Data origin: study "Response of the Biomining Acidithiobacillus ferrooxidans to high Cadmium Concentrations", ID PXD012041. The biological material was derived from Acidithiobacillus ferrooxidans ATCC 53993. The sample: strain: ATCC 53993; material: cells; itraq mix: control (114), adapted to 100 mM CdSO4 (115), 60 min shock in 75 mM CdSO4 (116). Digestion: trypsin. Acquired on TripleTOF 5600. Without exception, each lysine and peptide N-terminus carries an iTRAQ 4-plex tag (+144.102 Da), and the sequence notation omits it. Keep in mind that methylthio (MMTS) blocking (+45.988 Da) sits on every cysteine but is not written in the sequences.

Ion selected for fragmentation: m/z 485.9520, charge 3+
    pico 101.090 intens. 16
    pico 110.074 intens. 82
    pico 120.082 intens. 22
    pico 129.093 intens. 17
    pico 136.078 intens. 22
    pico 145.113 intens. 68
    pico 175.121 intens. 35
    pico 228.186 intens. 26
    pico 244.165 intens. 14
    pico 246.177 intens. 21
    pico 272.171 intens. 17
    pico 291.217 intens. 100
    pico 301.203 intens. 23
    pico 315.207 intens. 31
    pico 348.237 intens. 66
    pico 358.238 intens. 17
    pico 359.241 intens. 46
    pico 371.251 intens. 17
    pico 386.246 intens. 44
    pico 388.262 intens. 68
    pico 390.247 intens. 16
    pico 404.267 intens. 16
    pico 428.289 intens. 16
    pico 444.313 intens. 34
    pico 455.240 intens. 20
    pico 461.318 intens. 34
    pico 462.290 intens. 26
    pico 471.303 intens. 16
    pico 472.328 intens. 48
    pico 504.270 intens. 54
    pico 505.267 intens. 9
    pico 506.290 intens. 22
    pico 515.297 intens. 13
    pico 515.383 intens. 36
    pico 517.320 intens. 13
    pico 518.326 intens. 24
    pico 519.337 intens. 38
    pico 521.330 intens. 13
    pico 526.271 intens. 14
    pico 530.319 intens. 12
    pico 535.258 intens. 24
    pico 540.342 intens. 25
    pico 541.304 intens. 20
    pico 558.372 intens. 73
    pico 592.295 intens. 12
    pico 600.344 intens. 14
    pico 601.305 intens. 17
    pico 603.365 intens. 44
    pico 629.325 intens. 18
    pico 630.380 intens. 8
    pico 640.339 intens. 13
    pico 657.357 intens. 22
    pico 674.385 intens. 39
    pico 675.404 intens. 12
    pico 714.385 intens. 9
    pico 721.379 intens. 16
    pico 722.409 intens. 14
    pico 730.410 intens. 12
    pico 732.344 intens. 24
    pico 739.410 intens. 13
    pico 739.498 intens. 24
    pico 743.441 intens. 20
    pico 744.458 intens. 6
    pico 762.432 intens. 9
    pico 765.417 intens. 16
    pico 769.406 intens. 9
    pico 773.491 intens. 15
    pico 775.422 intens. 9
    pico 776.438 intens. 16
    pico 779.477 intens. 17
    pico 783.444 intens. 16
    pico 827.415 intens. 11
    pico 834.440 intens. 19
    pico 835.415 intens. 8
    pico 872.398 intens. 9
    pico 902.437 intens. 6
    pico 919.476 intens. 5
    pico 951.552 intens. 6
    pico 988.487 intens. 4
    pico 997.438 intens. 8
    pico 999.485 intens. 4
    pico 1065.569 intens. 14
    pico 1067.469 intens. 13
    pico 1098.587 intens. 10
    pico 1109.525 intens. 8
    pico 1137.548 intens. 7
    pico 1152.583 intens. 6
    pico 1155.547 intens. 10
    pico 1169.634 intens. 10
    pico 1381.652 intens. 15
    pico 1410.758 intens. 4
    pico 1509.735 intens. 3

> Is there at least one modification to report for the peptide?
None to report.

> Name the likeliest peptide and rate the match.
  LTIMASHPLGK - very strong

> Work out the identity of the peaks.
291.217 → y1
348.237 → y2
461.318 → y3
558.372 → y4
359.241 → b2
472.328 → b3
603.365 → b4

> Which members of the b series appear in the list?
b2, b3 and b4.

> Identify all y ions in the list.
y1, y2, y3 and y4.